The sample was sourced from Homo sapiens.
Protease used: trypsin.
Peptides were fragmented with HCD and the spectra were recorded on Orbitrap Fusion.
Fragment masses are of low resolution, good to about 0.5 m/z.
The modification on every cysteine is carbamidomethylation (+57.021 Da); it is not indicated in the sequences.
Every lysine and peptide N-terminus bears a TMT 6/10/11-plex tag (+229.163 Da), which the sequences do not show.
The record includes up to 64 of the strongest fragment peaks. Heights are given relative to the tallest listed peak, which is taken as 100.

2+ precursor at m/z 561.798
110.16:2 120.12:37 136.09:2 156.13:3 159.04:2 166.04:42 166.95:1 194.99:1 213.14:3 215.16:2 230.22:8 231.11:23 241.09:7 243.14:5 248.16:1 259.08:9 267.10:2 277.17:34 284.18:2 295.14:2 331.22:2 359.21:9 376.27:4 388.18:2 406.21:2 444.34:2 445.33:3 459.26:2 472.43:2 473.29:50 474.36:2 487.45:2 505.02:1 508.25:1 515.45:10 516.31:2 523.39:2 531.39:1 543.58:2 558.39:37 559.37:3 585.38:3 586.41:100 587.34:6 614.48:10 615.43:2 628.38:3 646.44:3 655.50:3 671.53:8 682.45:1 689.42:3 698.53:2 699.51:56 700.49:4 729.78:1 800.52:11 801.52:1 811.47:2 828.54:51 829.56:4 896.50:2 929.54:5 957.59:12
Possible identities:
1. ENILEEF 99%
Calculated monoisotopic mass: 1121.5807 Da; Matched intensity: 77%; Bond coverage: 6 of 6; Protein: Heterogeneous nuclear ribonucleoprotein R (HNRNPR, O43390); Residues: 260-266; Protein's organism: Homo sapiens; Precursor neutral mass: 1121.581 Da
Labelled peaks: imm F (120.12) | y1 (166.04) | y2-18 (277.17) | y2 (295.14) | a1 (331.22) | b1 (359.21) | y3-18 (406.21) | a2 (445.33) | b2 (473.29) | b2 13C (474.36) | a3 (558.39) | b3 (586.41) | b3 13C (587.34) | a4 (671.53) | b4 (699.51) | b4 13C (700.49) | a5 (800.52) | b5-17 (811.47) | b5 (828.54) | b5 13C (829.56) | a6 (929.54) | b6 (957.59)